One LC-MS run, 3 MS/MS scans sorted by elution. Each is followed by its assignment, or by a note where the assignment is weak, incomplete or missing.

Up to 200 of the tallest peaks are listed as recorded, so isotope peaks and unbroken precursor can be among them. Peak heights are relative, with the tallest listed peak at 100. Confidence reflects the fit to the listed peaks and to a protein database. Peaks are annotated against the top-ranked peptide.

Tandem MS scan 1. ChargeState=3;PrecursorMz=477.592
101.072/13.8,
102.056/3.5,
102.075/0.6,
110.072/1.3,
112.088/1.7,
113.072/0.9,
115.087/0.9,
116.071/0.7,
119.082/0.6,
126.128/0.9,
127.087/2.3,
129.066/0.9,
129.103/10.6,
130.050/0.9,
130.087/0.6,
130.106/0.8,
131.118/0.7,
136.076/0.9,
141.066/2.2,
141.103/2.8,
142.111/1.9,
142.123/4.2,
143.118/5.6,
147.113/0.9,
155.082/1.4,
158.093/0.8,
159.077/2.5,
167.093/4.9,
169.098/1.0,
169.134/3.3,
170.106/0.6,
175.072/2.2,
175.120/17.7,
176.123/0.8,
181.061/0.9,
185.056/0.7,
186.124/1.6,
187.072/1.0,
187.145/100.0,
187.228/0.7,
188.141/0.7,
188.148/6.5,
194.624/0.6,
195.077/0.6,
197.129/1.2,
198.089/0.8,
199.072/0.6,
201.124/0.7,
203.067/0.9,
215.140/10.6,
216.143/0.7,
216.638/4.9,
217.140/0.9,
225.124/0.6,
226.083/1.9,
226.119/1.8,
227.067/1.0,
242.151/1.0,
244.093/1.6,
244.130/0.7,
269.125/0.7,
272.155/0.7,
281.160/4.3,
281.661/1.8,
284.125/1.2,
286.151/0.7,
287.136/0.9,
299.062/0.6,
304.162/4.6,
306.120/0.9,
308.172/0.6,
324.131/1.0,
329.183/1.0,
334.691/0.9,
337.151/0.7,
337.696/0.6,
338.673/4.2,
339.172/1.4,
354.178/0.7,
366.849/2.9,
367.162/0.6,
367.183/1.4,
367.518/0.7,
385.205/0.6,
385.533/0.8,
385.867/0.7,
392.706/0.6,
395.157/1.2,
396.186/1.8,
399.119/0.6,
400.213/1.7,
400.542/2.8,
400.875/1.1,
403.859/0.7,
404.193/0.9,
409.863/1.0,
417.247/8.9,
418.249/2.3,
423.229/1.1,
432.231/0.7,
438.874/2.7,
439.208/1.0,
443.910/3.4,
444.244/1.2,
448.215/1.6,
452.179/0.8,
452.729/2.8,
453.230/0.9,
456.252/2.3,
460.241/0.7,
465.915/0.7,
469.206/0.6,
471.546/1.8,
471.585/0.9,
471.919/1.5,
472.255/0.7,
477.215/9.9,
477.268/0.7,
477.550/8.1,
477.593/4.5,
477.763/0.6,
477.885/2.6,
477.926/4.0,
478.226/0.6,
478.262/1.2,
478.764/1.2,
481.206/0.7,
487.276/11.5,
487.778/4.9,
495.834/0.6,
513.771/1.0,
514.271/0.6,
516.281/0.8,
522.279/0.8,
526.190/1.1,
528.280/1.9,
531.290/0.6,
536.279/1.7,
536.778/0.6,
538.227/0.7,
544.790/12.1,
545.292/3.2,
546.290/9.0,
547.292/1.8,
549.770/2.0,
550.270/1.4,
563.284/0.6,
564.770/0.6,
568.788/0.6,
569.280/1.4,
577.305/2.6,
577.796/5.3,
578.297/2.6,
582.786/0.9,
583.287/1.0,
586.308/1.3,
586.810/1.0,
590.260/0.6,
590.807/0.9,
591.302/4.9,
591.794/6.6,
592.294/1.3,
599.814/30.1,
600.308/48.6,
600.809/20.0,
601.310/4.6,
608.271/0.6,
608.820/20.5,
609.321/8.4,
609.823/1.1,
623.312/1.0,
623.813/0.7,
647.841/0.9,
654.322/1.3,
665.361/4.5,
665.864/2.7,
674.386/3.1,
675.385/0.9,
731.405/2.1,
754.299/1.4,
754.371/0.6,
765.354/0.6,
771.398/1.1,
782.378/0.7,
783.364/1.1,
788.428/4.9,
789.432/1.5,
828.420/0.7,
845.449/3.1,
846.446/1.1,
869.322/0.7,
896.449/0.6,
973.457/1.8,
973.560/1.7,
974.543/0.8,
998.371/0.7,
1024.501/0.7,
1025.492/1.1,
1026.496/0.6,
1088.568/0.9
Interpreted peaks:
- 175.120: y1 +R
- 304.162: y2 +E
- 417.247: y3 +I
- 546.290: y4 +E
- 674.386: y5 +K
- 337.696: y5++
- 788.428: y6 +N
- 487.276: y7++ +K[Carbamidomethyl]
- 1088.568: y8 +D
- 544.790: y8++
- 608.820: y9++ +Q
- 665.361: y10++ +I
- 443.910: y10+++
- 215.140: b2 +TI
- 158.093: y1-NH3
- 286.151: y2-H2O
- 287.136: y2-NH3
- 528.280: y4-H2O
- 329.183: y5-NH3++
- 771.398: y6-NH3
- 536.279: y8-NH3++
- 599.814: y9-H2O++
- 600.308: y9-NH3++
- 197.129: b2-H2O
- 187.145: a2
- 471.585: p-H2O+++
- 471.919: p-NH3+++
- 477.593: p+++
- 242.151: int. IQ
- 244.093: int. QD
- 101.072: immonium Q
- 102.056: immonium E
- 112.088: immonium R-NH3
- 102.075: immonium Q iso1
- 176.123: y1 iso1
- 188.148: a2 iso1
- 216.143: b2 iso1
- 418.249: y3 iso1
- 444.244: y10+++ iso1
- 472.255: p-NH3+++ iso1
- 477.926: p+++ iso1
- 478.262: p+++ iso2
- 487.778: y7++ iso1
- 536.778: y8-NH3++ iso1
- 545.292: y8++ iso1
- 547.292: y4 iso1
- 600.809: y9-NH3++ iso1
- 601.310: y9-NH3++ iso2
- 609.321: y9++ iso1
- 609.823: y9++ iso2
- 665.864: y10++ iso1
- 675.385: y5 iso1
- 789.432: y6 iso1
Ranked matches: {"TIQDK[Carbamidomethyl]NKEIER": "about even, 50%", "TIQDKNK[Carbamidomethyl]EIER": "less likely, 25%"}
The site of the modification is ambiguous.

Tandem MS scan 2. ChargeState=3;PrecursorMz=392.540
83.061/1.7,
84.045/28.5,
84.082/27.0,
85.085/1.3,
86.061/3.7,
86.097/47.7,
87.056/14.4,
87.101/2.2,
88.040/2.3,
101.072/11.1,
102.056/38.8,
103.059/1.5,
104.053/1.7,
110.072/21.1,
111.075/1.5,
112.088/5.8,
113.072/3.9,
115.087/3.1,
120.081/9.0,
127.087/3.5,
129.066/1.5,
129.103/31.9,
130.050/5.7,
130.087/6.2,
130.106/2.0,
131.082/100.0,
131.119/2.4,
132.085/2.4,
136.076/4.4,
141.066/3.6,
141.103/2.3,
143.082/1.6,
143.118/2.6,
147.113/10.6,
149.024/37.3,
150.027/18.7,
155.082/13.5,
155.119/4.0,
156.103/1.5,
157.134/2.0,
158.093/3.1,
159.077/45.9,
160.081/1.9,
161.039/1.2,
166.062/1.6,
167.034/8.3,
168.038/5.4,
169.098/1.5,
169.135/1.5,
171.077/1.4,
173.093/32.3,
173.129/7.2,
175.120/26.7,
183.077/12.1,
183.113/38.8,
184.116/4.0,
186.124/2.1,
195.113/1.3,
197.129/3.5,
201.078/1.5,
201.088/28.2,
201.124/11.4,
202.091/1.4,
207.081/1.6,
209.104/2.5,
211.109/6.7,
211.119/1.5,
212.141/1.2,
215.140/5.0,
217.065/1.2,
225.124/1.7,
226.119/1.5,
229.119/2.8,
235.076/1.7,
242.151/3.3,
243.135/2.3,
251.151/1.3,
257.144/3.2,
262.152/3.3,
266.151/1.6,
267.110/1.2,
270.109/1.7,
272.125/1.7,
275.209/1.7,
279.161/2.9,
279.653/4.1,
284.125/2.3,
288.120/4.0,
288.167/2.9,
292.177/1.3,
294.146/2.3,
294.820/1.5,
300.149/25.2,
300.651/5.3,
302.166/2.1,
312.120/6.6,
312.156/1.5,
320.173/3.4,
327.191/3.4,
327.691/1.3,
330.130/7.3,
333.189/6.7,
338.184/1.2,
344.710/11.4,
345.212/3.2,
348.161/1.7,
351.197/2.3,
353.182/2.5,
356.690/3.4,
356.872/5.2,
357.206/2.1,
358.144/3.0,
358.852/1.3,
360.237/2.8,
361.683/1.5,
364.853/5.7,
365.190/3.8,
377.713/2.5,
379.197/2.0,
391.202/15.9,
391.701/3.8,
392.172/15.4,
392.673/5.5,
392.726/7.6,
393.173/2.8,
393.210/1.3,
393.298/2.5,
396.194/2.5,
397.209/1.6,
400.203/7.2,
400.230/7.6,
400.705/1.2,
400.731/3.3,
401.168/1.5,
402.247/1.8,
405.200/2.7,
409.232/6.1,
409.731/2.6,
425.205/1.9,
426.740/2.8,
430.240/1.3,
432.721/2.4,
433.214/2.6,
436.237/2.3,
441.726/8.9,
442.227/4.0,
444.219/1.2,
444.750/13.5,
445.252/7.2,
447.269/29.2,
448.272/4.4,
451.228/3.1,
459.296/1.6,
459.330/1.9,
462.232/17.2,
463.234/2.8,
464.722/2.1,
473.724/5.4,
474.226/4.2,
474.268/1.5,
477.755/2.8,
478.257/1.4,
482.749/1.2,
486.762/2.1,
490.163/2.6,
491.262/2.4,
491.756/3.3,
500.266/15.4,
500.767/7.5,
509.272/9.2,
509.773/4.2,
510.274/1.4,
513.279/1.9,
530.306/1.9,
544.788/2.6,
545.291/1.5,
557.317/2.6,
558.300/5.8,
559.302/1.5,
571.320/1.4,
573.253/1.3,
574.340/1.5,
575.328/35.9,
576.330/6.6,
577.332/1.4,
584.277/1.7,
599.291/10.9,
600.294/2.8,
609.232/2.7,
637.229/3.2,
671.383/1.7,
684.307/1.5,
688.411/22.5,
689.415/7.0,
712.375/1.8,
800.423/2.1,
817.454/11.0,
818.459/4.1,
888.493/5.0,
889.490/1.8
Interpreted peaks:
- 175.120: y1 +R
- 360.237: y2 +K[Carbamidomethyl]
- 447.269: y3 +S
- 575.328: y4 +Q
- 288.167: y4++
- 688.411: y5 +L
- 344.710: y5++
- 817.454: y6 +E
- 409.232: y6++
- 888.493: y7 +A
- 444.750: y7++
- 509.272: y8++ +E
- 544.788: y9++ +A
- 159.077: b2 +SA
- 288.120: b3 +E
- 158.093: y1-NH3
- 430.240: y3-NH3
- 557.317: y4-H2O
- 558.300: y4-NH3
- 279.161: y4-H2O++
- 279.653: y4-NH3++
- 671.383: y5-NH3
- 800.423: y6-NH3
- 400.230: y6-H2O++
- 436.237: y7-NH3++
- 500.266: y8-H2O++
- 141.066: b2-H2O
- 270.109: b3-H2O
- 131.082: a2
- 173.093: int. AE-CO
- 183.077: int. AE-H2O
- 201.088: int. AE
- 215.140: int. EL-CO
- 225.124: int. EL-H2O
- 242.151: int. LQ
- 243.135: int. EL
- 272.125: int. AEA
- 312.120: int. EAE-H2O
- 330.130: int. EAE
- 401.168: int. AEAE
- 84.045: immonium E-H2O
- 86.097: immonium L/I
- 101.072: immonium Q
- 102.056: immonium E
- 112.088: immonium R-NH3
- 87.101: immonium L/I iso1
- 103.059: immonium E iso1
- 132.085: a2 iso1
- 160.081: b2 iso1
- 202.091: int. AE iso1
- 345.212: y5++ iso1
- 400.731: y6-H2O++ iso1
- 409.731: y6++ iso1
- 445.252: y7++ iso1
- 448.272: y3 iso1
- 500.767: y8-H2O++ iso1
- 509.773: y8++ iso1
- 510.274: y8++ iso2
- 545.291: y9++ iso1
- 559.302: y4-NH3 iso1
- 576.330: y4 iso1
- 577.332: y4 iso2
- 689.415: y5 iso1
- 818.459: y6 iso1
- 889.490: y7 iso1
Ranked matches: {"SAEAELQSK[Carbamidomethyl]R": "highly likely, 90%"}
Monoisotopic mass: 1174.5942 Da

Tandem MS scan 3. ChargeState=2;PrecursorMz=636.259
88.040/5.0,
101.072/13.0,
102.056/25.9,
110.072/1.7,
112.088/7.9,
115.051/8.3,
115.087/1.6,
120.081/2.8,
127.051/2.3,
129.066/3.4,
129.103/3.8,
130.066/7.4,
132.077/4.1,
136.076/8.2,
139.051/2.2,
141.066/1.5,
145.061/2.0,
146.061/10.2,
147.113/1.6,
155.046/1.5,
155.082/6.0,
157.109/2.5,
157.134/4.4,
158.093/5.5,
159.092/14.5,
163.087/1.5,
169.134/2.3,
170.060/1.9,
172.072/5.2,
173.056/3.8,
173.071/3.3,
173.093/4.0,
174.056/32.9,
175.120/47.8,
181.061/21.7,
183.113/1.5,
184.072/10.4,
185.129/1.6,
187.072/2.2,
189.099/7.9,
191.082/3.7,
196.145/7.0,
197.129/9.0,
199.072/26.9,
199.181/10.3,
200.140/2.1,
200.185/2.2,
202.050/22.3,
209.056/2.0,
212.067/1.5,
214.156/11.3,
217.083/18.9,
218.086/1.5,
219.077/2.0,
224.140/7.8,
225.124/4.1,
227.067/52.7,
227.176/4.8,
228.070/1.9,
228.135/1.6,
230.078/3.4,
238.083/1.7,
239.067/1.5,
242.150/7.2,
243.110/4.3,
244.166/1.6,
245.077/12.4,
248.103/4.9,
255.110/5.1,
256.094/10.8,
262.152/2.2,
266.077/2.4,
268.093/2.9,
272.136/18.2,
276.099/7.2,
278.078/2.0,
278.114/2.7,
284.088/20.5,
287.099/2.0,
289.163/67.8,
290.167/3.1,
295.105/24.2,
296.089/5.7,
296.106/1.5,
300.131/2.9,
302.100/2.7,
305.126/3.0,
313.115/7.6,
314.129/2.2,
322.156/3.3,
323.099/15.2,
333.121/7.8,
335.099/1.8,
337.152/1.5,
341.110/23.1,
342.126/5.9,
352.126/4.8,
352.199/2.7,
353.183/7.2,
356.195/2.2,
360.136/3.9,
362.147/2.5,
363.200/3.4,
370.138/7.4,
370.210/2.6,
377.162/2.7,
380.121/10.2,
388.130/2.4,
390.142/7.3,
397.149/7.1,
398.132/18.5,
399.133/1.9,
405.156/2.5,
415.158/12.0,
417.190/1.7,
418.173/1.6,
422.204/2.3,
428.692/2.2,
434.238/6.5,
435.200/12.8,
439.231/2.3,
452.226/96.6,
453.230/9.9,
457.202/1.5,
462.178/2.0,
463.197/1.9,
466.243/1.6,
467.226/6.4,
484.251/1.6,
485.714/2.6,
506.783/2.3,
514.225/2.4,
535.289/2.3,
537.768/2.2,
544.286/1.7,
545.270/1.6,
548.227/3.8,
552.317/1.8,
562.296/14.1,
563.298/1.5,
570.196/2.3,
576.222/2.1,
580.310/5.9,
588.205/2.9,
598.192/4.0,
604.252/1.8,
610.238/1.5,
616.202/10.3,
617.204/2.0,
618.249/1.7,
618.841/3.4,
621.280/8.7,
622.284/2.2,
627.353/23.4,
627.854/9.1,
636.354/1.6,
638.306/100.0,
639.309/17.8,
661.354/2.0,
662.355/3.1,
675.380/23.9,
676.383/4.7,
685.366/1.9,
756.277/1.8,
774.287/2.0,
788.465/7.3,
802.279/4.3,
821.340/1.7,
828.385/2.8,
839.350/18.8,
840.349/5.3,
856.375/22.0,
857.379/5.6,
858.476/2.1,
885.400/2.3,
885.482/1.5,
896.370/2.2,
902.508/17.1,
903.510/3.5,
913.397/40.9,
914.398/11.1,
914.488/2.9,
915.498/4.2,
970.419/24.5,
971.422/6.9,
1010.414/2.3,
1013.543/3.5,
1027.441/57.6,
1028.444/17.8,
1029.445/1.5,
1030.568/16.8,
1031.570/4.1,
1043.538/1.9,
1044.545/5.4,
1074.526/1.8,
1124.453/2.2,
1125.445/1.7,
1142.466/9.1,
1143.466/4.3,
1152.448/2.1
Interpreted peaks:
- 175.120: y1 +R
- 289.163: y2 +N
- 452.226: y3 +Y
- 638.306: y4 +W
- 856.375: y5 +W[Dioxidation]
- 428.692: y5++
- 913.397: y6 +G
- 457.202: y6++
- 970.419: y7 +G
- 485.714: y7++
- 1027.441: y8 +G
- 514.225: y8++
- 1142.466: y9 +D
- 245.077: b2 +ED
- 302.100: b3 +G
- 157.109: y1-H2O
- 158.093: y1-NH3
- 272.136: y2-NH3
- 435.200: y3-NH3
- 621.280: y4-NH3
- 839.350: y5-NH3
- 896.370: y6-NH3
- 1010.414: y8-NH3
- 1124.453: y9-H2O
- 227.067: b2-H2O
- 284.088: b3-H2O
- 341.110: b4-H2O
- 398.132: b5-H2O
- 616.202: b6-H2O
- 802.279: b7-H2O
- 102.056: a1
- 217.083: a2
- 115.051: int. GG
- 145.061: int. DG-CO
- 172.072: int. GGG
- 173.056: int. DG
- 230.078: int. DGG
- 248.103: int. GW[Dioxidation]-CO
- 276.099: int. GW[Dioxidation]
- 278.114: int. YN
- 287.099: int. DGGG
- 333.121: int. GGW[Dioxidation]
- 377.162: int. W[Dioxidation]W-CO
- 390.142: int. GGGW[Dioxidation]
- 405.156: int. W[Dioxidation]W
- 462.178: int. GW[Dioxidation]W
- 88.040: immonium D
- 112.088: immonium R-NH3
- 136.076: immonium Y
- 159.092: immonium W
- 218.086: a2 iso1
- 228.070: b2-H2O iso1
- 290.167: y2 iso1
- 399.133: b5-H2O iso1
- 453.230: y3 iso1
- 617.204: b6-H2O iso1
- 622.284: y4-NH3 iso1
- 639.309: y4 iso1
- 840.349: y5-NH3 iso1
- 857.379: y5 iso1
- 914.398: y6 iso1
- 971.422: y7 iso1
- 1028.444: y8 iso1
- 1029.445: y8 iso2
- 1143.466: y9 iso1
Ranked matches: {"EDGGGW[Dioxidation]WYNR": "highly likely, 90%"}
Monoisotopic mass: 1270.5003 Da

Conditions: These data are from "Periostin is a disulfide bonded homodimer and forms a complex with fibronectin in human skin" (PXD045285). The sample material stems from Homo sapiens. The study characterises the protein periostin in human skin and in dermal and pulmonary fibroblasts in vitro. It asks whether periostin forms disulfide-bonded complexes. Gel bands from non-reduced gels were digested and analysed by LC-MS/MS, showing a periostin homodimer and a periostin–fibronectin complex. Proteins separated by SDS-PAGE (silver-stained, non-reduced complexes); gel bands excised and digested in-gel with trypsin; LC-MS/MS on Orbitrap Eclipse to identify proteins and disulfide-linked peptides. Cleavage enzyme: trypsin. The peptide ions were fragmented by HCD; the mass spectrometer was Orbitrap Eclipse.